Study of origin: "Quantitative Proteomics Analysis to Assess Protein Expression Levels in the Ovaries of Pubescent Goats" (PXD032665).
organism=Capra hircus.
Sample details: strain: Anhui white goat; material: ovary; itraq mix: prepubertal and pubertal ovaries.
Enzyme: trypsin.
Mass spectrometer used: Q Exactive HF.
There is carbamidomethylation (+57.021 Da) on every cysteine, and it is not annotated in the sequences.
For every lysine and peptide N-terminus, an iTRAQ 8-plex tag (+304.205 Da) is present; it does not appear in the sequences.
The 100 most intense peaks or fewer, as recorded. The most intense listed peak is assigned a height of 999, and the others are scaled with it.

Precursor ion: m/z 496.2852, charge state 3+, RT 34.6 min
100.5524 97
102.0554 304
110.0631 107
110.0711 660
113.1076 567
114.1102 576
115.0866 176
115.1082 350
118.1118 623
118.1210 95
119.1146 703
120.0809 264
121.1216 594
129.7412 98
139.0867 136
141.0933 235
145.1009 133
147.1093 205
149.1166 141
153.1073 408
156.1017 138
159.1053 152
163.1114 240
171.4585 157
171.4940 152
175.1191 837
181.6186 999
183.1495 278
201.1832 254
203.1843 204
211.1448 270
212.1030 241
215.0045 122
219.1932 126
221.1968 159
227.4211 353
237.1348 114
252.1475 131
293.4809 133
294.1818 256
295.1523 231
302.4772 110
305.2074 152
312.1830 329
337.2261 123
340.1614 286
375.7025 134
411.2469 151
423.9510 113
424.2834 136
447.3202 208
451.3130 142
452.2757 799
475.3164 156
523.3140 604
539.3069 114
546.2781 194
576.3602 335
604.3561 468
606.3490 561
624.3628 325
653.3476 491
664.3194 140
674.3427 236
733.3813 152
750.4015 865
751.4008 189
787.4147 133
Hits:
* FATLPNQVHR | 99%
Formula: C60[13C]7H107N20[15N]O17; Theoretical neutral mass: 1485.8359 Da; Precursor mass error: -1.4 ppm; Observed mass: 1485.834 Da; Specificity: one end was not made by the enzyme; Order taken from the database: none
Fragment ions: 110.0711 -> imm H | 113.1076 -> reporter ion | 114.1102 -> reporter ion | 115.1082 -> reporter ion | 118.1118 -> reporter ion | 118.1210 -> reporter ion | 119.1146 -> reporter ion | 121.1216 -> reporter ion | 175.1191 -> y1+ | 183.1495 -> internal LP-CO | 211.1448 -> internal LP | 212.1030 -> internal PN | 237.1348 -> internal VH | 295.1523 -> y2-NH3+ | 312.1830 -> y2+ | 340.1614 -> internal PNQ | 375.7025 -> y6++ | 411.2469 -> y3+ | 424.2834 -> a1+ | 452.2757 -> b1+ | 523.3140 -> b2+ | 539.3069 -> y4+ | 606.3490 -> b3-H2O+ | 624.3628 -> b3+ | 653.3476 -> y5+ | 733.3813 -> y6-NH3+ | 750.4015 -> y6+ | 751.4008 -> y6+ isotope